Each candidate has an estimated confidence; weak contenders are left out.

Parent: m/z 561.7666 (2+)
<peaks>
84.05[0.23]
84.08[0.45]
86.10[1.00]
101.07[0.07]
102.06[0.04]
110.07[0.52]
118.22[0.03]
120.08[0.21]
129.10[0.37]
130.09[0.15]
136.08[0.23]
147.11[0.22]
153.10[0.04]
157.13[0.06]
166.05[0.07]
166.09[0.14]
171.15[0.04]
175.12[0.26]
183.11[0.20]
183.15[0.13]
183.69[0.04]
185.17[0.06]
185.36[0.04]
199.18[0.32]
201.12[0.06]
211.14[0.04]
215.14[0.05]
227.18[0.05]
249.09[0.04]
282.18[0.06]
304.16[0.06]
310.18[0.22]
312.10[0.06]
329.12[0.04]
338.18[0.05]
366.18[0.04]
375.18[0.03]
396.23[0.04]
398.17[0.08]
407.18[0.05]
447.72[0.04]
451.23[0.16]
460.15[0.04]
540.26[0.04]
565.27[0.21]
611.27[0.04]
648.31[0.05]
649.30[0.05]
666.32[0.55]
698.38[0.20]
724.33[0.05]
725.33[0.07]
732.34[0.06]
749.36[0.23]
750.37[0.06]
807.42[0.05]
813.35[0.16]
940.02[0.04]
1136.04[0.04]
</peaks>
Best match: [-17.0265]-QVVM[+15.9949]TNFER
Assignment confidence: 0.99
Modifications: cyclisation to pyroglutamate on the N-terminus and oxidation on M4; Elemental formula: C48H75N13O16S; Calculated monoisotopic mass: 1121.5175 Da; Explained intensity: 37%; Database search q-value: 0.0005; Precursor neutral mass: 1121.519 Da; Order not fixed by the main ion series: Q1-V3
Matched peaks: 666.32 y(5), 175.12 y(1), 749.36 y(6)-CH4SO, 84.05 a(1), 310.18 b(3), 565.27 y(4), 120.08 Imm-F, 183.11 a(2), 813.35 y(6), 451.23 y(3), 398.17 y(6)-H2O^2, 101.07 Imm-Q, 304.16 y(2), 282.18 a(3), 649.30 y(5)-NH3, 648.31 y(5)-H2O, 407.18 y(6)^2, 447.72 y(7)-H2O^2, 102.06 Imm-E, 375.18 y(6)-CH4SO^2

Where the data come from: Sample details: organism: Helicobacter pylori. Proteolysis was carried out with trypsin.